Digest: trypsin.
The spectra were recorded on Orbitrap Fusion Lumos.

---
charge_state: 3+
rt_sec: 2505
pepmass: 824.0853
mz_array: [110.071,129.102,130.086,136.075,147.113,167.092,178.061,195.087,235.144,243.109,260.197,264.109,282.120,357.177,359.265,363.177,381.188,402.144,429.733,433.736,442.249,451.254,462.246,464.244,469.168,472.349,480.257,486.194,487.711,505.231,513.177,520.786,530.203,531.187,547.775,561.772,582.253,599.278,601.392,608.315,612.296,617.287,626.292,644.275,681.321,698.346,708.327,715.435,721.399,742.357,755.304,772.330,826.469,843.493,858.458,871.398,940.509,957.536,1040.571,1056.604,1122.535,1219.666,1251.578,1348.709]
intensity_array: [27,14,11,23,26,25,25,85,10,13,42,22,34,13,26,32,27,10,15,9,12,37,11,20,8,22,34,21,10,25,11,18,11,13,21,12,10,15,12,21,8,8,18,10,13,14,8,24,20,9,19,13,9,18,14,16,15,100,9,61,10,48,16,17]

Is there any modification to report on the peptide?
Yes, the following: trioxidation on C9.

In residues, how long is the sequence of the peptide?
Peptide length = 21 residues.

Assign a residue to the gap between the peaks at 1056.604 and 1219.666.
The gap equals 163.062 and corresponds to tyrosine (Y), which has a residue mass of 163.063.

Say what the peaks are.
147.113 → y1
260.197 → y2
359.265 → y3
472.349 → y4
601.392 → y5
715.435 → y6
843.493 → y7
957.536 → y8
1056.604 → y9
1219.666 → y10
1348.709 → y11
195.087 → b2
282.120 → b3
381.188 → b4
480.257 → b5
608.315 → b6
721.399 → b7
858.458 → b8
429.733 → b8^2
505.231 → b9^2
1122.535 → b10
561.772 → b10^2
1251.578 → b11
626.292 → b11^2
129.102 → y1-18
130.086 → y1-17
826.469 → y7-17
940.509 → y8-17
264.109 → b3-18
363.177 → b4-18
462.246 → b5-18
617.287 → b11-18^2
167.092 → a2
243.109 → internal-NQ
357.177 → internal-NEL
402.144 → internal-LHC(triox)
486.194 → internal-NQNE
530.203 → internal-QLHC(triox)
531.187 → internal-HC(triox)LE
110.071 → Imm-H
136.075 → Imm-Y

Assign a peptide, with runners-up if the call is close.
GHSVVQLHC(triox)LEYVNQNELVLK
Confidence in the match: good, 90%